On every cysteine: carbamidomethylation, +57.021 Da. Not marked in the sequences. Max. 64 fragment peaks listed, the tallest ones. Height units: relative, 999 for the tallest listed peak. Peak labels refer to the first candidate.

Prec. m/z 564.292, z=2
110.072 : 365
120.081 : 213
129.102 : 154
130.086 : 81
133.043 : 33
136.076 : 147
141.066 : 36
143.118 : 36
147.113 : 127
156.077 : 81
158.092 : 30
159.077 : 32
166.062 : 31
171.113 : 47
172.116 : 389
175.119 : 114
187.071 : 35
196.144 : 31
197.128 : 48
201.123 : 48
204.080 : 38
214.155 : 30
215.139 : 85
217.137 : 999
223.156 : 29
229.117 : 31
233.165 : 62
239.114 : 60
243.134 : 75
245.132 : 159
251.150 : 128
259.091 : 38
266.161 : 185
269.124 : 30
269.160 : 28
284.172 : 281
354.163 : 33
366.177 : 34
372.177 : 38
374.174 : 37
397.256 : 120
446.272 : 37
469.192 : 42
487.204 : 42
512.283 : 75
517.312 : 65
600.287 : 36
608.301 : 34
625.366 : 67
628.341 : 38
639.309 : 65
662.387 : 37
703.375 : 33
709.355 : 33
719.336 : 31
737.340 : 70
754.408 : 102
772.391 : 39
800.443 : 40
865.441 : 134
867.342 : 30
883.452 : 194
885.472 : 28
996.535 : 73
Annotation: 147.11 is y1, 284.17 is y2, 397.26 is y3, 512.28 is y4, 625.37 is y5, 754.41 is y6, 883.45 is y7, 996.54 is y8, 245.13 is b2, 374.17 is b3, 129.10 is y1-H2O, 130.09 is y1-NH3, 266.16 is y2-H2O, 865.44 is y7-H2O, 217.14 is a2, 201.12 is int(LD-CO), 215.14 is int(LE-CO), 223.16 is int(LH-CO), 229.12 is int(LD), 243.13 is int(LE), 251.15 is int(LH), 259.09 is int(EE), 354.16 is int(LEE-H2O), 366.18 is int(DLH), 372.18 is int(LEE), 487.20 is int(EELD), 110.07 is Imm-H
ID: MLEELDLHK (prob. 99%)
Monoisotopic mass: 1126.5692 Da
Backbone bonds with an ion: 8 of 8
Order not fixed by the main ion series: none

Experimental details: The study covers Spodoptera frugiperda and Trichoplusia ni. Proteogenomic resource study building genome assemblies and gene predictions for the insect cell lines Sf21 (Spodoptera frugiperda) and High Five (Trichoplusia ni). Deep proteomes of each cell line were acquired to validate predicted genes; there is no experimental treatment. Conditions of this sample: strain: Sf21; material: cells; extract: tryptic peptides, high pH reversed-phase prefractionated; method: MaxQuant Andromeda peak list, HCD FTMS. Protease: trypsin. Fragment m/z values are singly charged equivalents where a charge could be assigned, and as recorded otherwise.